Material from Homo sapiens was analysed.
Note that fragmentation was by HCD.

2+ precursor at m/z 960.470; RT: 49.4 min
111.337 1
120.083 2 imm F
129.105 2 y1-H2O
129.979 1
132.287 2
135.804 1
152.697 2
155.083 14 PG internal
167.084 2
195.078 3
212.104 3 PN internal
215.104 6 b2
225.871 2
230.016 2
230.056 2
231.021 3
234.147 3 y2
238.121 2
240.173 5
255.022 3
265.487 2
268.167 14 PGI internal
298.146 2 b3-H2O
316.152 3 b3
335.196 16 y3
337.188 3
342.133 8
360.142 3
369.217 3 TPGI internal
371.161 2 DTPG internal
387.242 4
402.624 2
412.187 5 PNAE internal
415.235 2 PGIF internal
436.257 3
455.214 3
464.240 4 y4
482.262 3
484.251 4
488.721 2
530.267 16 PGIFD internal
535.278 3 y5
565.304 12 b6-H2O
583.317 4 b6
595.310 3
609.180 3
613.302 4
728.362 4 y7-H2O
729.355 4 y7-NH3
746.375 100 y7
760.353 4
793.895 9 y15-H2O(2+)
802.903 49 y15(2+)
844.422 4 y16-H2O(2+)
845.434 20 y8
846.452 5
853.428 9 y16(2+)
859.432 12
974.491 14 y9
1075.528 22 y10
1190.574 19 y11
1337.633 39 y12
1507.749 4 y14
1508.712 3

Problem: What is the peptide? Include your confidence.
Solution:
1. VDTPGIFDTEVPNAETSK [confident]